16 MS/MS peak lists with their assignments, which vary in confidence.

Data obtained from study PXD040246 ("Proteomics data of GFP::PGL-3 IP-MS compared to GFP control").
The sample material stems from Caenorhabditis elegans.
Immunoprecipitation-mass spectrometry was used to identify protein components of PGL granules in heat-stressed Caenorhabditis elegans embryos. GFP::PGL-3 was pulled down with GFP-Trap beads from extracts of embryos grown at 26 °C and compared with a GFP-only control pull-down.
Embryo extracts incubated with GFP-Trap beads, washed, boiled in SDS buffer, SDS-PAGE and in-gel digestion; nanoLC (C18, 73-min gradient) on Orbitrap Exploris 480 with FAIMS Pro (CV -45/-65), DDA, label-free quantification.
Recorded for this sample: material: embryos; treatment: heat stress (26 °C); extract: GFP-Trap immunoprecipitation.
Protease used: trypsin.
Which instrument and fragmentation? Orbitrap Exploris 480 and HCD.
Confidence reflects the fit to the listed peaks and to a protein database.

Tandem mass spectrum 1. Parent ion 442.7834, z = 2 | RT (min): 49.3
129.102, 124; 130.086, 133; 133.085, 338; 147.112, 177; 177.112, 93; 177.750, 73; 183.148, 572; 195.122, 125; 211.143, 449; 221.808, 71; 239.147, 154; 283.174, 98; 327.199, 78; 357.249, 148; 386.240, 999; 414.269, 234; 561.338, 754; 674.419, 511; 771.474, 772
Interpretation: IPLFGPLK 99%
PTMs: none; Molecular formula: C45H73N9O9; Calculated mass: 883.5531 Da; Backbone bonds with an ion: 6 of 7; Protein: UDENN domain-containing protein (CELE_T26A5.6, A0A8S4SRX5); Position in protein: 109-116; Protein's organism: Caenorhabditis elegans; Order not fixed by the main ion series: P6-L7
Marked peaks:
129.102,y1-H2O
130.086,y1-NH3
147.112,y1
183.148,a2
211.143,b2
357.249,y3
386.240,y7^2
414.269,y4
561.338,y5
674.419,y6
771.474,y7

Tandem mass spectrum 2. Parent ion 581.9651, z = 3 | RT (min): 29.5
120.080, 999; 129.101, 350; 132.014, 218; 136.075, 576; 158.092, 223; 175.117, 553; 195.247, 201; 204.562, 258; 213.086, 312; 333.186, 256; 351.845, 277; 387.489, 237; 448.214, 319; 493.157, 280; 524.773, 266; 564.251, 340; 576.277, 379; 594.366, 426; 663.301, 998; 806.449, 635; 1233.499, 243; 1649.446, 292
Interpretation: QVRPLPDFQSQDSAR 99%
PTMs: none; Molecular formula: C74H118N24O25; Calculated mass: 1742.8700 Da; Backbone bonds with an ion: 7 of 14; Protein: Nuclear factor I family protein (nfi-1, Q5H9N3); Position in protein: 447-461; Protein's organism: Caenorhabditis elegans; Order not fixed by the main ion series: Q1-L5, P6-D7, F8-Q9, S13-A14
Marked peaks:
120.080,immonium F
158.092,y1-NH3
175.117,y1
213.086,PD internal
333.186,y3
448.214,y4
576.277,y5
594.366,b5
663.301,y6
806.449,b7

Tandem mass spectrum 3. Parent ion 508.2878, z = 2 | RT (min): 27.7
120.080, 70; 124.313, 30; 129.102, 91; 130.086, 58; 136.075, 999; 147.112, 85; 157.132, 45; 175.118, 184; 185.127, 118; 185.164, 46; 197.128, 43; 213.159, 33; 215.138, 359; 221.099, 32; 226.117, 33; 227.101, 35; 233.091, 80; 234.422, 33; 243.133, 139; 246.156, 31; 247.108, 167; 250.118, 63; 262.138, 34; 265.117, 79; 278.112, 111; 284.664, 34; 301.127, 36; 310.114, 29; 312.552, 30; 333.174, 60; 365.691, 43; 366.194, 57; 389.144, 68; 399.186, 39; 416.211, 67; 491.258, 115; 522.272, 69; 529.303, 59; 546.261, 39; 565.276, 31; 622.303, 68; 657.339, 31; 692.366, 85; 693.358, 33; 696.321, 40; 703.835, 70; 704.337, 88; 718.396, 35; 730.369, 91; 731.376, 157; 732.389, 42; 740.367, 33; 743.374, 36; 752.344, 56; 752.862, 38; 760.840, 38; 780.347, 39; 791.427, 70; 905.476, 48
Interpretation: unidentified

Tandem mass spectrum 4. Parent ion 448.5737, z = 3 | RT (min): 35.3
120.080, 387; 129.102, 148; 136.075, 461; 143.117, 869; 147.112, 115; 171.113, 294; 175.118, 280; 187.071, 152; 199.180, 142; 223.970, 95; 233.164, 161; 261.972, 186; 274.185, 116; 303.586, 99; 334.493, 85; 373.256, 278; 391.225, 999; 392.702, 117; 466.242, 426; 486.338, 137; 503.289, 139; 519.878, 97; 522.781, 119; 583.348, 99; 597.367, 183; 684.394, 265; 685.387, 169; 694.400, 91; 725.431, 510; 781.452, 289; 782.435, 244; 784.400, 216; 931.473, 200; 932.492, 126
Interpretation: unidentified

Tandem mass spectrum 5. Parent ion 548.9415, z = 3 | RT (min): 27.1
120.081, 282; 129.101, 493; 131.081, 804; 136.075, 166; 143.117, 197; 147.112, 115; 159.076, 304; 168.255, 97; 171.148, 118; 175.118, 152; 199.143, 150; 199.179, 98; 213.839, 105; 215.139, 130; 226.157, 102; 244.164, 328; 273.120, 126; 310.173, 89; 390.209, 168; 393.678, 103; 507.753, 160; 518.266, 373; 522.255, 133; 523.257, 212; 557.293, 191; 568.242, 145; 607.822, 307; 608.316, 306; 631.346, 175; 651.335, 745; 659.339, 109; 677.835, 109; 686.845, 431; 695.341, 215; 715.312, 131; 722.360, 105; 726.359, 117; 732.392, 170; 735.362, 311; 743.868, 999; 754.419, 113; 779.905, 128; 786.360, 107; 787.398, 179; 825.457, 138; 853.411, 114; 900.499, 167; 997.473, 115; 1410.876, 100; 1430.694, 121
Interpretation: SANASTVYRPPYYR 99%
PTMs: none; Molecular formula: C74H109N21O22; Calculated mass: 1643.8056 Da; Backbone bonds with an ion: 8 of 13; Protein: Mitochondrial Ribosomal Protein, Small (mrps-30, O61818); Position in protein: 46-59; Protein's organism: Caenorhabditis elegans; Order not fixed by the main ion series: S1-A2, Y8-R9, P10-Y13
Marked peaks:
131.081,a2
136.075,immonium Y
159.076,b2
175.118,y1
273.120,b3
507.753,y7^2
557.293,y8^2
607.822,y9^2
651.335,y10^2
686.845,y11^2
695.341,y5
735.362,y12-NH3^2
743.868,y12^2
997.473,y7-NH3

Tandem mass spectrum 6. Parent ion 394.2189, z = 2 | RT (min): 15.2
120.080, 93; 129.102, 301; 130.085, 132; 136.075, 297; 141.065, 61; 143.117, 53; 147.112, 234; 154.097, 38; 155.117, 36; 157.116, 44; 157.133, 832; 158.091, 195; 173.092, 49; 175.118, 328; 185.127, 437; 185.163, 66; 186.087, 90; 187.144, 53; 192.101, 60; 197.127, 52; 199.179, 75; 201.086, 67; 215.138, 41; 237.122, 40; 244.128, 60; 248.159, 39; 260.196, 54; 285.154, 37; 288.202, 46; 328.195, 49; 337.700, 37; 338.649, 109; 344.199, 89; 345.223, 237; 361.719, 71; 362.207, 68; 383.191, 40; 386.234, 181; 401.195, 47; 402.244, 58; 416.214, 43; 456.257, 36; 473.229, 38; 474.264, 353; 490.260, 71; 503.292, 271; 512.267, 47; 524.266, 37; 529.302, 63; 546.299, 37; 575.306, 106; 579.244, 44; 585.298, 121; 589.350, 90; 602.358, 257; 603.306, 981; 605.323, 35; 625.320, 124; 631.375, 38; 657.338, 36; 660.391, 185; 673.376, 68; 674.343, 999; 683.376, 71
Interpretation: LAEEGIR 98%
PTMs: none; Molecular formula: C33H58N10O12; Calculated mass: 786.4236 Da; Backbone bonds with an ion: 6 of 6; Protein: Kinetochore-associated protein rod-1 (rod-1, Q20849); Position in protein: 1391-1397; Protein's organism: Caenorhabditis elegans; Order not fixed by the main ion series: none
Marked peaks:
157.133,a2
158.091,y1-NH3
173.092,AE-CO internal
175.118,y1
185.127,b2
201.086,AE internal
288.202,y2
328.195,y3-NH3
345.223,y3
456.257,y4-H2O
474.264,y4
585.298,y5-H2O
603.306,y5
674.343,y6

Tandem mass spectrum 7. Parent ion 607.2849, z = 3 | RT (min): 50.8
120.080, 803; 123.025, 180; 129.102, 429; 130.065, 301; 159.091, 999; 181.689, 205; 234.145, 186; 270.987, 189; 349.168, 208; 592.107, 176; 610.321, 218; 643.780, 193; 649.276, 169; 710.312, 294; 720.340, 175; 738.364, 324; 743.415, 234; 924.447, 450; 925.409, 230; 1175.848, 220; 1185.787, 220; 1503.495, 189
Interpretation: TTHQNQWWELFDSK 90%
PTMs: none; Molecular formula: C83H114N22O25; Calculated mass: 1818.8325 Da; Backbone bonds with an ion: 5 of 13; Protein: WW domain-containing protein (CELE_Y92H12BM.1, G4SNJ8); Position in protein: 62-75; Protein's organism: Caenorhabditis elegans; Order not fixed by the main ion series: T1-Q6, E9-F11, S13-K14
Marked peaks:
120.080,immonium F
129.102,y1-H2O
159.091,immonium W
234.145,y2
349.168,y3
710.312,b6
738.364,y6
924.447,y7

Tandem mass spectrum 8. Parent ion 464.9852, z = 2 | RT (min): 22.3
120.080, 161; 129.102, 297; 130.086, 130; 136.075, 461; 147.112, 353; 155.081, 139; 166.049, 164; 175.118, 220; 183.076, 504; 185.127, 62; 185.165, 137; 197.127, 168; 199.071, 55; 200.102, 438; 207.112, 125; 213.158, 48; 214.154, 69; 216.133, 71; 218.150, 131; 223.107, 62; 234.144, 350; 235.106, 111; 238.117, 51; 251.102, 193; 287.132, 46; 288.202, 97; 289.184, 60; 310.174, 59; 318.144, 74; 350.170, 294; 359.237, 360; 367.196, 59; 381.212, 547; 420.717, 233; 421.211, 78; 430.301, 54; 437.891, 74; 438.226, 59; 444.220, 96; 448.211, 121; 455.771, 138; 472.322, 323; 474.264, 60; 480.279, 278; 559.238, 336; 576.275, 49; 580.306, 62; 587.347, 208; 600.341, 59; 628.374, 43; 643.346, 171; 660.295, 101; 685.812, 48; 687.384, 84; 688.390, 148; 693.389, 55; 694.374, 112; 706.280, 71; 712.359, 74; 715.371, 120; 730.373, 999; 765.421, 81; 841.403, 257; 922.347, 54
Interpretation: no reliable match

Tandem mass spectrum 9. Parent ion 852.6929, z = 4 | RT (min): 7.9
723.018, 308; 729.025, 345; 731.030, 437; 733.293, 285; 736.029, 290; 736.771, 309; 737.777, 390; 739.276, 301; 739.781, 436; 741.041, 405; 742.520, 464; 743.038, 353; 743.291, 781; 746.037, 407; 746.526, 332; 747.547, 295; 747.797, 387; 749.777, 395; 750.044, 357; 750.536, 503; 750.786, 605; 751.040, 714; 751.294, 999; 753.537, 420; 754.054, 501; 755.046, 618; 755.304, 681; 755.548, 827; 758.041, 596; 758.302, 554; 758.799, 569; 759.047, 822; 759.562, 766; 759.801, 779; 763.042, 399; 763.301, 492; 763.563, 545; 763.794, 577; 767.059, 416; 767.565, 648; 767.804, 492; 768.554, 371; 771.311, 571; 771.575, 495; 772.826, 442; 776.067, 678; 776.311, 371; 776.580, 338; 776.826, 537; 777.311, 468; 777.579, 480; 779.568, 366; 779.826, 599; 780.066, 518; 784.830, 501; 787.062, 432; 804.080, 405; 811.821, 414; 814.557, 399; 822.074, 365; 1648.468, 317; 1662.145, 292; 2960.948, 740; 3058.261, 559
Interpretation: unidentified

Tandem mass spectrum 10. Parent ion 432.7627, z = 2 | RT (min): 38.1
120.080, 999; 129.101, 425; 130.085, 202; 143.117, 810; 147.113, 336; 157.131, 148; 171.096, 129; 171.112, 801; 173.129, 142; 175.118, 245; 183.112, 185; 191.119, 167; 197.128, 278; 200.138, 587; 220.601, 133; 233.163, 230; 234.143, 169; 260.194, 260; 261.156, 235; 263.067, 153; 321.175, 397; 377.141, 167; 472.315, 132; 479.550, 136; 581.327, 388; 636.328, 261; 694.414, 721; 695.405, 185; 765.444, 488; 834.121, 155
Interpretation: VALFLSSK 95%
PTMs: none; Molecular formula: C41H69N9O11; Calculated mass: 863.5117 Da; Backbone bonds with an ion: 6 of 7; Protein: ANK_REP_REGION domain-containing protein (C11E4.6, Q93203); Position in protein: 25-32; Protein's organism: Caenorhabditis elegans; Order not fixed by the main ion series: F4-L5
Marked peaks:
120.080,immonium F
129.101,y1-H2O
130.085,y1-NH3
143.117,a2
147.113,y1
171.112,b2
233.163,LF-CO internal
234.143,y2
261.156,LF internal
321.175,y3
581.327,y5
694.414,y6
765.444,y7

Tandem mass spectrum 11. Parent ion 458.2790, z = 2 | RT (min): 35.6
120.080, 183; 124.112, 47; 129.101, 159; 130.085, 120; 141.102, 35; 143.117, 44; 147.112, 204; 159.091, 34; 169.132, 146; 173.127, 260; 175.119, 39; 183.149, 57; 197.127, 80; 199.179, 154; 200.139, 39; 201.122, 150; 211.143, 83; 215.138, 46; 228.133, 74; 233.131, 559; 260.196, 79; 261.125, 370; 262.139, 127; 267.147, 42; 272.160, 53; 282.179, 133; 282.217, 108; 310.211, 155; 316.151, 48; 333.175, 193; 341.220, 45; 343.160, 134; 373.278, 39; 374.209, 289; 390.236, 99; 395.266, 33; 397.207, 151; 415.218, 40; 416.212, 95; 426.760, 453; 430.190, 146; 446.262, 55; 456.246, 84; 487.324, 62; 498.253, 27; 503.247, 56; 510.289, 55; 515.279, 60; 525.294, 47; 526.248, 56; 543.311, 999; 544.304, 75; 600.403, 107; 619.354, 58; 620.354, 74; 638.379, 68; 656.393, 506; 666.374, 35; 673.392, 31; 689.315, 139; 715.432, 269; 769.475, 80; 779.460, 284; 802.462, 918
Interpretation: ISDLNIIK 98%
PTMs: none; Molecular formula: C41H74N10O13; Calculated mass: 914.5437 Da; Backbone bonds with an ion: 7 of 7; Protein: non-specific serine/threonine protein kinase (CELE_E02H4.6, G5EFL7); Position in protein: 112-119; Protein's organism: Caenorhabditis elegans; Order not fixed by the main ion series: none
Marked peaks:
129.101,y1-H2O
130.085,y1-NH3
147.112,y1
173.127,a2
201.122,b2
260.196,y2
316.151,b3
343.160,DLN internal
373.278,y3
430.190,SDLN internal
456.246,DLNI internal
487.324,y4
526.248,b5-NH3
600.403,y5
715.432,y6
802.462,y7

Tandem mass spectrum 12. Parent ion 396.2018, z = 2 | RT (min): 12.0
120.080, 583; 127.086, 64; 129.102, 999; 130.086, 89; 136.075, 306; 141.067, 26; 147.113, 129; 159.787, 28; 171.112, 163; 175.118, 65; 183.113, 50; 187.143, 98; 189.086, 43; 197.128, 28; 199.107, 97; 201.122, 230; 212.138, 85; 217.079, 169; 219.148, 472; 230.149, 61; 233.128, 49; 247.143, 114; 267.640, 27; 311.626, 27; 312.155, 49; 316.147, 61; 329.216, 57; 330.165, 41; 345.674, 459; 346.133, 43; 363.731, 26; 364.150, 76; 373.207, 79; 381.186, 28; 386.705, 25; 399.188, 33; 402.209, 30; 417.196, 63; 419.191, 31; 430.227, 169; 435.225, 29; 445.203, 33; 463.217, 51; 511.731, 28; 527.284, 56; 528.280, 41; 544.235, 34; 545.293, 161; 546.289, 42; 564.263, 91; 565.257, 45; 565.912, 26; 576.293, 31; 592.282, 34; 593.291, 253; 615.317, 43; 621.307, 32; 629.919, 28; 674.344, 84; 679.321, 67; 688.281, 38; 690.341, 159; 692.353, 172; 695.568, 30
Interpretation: TPYGPEK 85% or anything else 15%
PTMs: none; Molecular formula: C36H54N8O12; Calculated mass: 790.3861 Da; Backbone bonds with an ion: 5 of 6; Protein: Cap-specific mRNA (nucleoside-2'-O-)-methyltransferase 1 (cmtr-1, Q9NAA5); Position in protein: 879-885; Protein's organism: Caenorhabditis elegans; Order not fixed by the main ion series: P5-E6
Marked peaks:
129.102,y1-H2O
130.086,y1-NH3
136.075,immonium Y
147.113,y1
171.112,a2
199.107,b2
345.674,y6^2
373.207,y3
419.191,b4
430.227,y4
544.235,PYGPE internal
593.291,y5
690.341,y6

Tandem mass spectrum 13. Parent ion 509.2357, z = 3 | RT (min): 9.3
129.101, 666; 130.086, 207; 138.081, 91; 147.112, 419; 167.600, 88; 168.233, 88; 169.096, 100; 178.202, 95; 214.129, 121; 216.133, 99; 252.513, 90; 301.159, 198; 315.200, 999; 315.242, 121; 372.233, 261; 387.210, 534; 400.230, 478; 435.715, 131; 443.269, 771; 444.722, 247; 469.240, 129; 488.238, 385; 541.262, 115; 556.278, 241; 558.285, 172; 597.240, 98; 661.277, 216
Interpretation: not identified

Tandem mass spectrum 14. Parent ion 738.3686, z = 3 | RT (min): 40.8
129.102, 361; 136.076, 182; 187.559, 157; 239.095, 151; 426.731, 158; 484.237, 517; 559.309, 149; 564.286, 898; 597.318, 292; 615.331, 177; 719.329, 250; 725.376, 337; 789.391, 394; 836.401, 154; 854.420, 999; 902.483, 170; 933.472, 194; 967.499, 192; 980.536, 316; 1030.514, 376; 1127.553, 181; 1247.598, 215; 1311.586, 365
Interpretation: no reliable match

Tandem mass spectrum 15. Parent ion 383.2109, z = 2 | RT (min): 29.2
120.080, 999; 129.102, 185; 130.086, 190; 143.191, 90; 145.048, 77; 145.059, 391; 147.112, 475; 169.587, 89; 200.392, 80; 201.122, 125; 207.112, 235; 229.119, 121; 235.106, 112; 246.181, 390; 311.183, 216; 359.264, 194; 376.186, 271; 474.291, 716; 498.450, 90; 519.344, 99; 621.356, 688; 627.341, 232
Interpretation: GSFDIVK 90%
PTMs: none; Molecular formula: C35H56N8O11; Calculated mass: 764.4069 Da; Backbone bonds with an ion: 5 of 6; Protein: Reticulon-4-interacting protein 1, mitochondrial (rad-8, Q4W4Z2); Position in protein: 210-216; Protein's organism: Caenorhabditis elegans; Order not fixed by the main ion series: G1-S2
Marked peaks:
120.080,immonium F
129.102,y1-H2O
130.086,y1-NH3
145.059,b2
147.112,y1
201.122,DI-CO internal
207.112,SF-CO internal
229.119,DI internal
235.106,SF internal
246.181,y2
311.183,y5^2
359.264,y3
376.186,FDI internal
474.291,y4
621.356,y5

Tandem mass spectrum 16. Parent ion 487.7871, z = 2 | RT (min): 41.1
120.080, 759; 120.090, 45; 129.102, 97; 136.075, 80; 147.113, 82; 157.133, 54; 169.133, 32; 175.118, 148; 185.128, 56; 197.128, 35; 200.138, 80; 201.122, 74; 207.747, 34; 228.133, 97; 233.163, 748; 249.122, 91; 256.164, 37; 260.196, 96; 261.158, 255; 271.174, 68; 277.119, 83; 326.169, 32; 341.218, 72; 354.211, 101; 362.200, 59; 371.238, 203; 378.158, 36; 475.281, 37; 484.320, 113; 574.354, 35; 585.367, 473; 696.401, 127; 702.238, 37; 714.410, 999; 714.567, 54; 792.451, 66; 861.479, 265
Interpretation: LFETLPVR 98%
PTMs: none; Molecular formula: C46H75N11O12; Calculated mass: 973.5597 Da; Backbone bonds with an ion: 6 of 7; Protein: Mismatch repair endonuclease PMS2 (pms-2, G5EFG5); Position in protein: 153-160; Protein's organism: Caenorhabditis elegans; Order not fixed by the main ion series: P6-V7
Marked peaks:
120.080,immonium F
169.133,PV-CO internal
175.118,y1
197.128,PV internal
233.163,a2
249.122,FE-CO internal
261.158,b2
277.119,FE internal
354.211,y3-NH3
371.238,y3
484.320,y4
585.367,y5
696.401,y6-H2O
714.410,y6
861.479,y7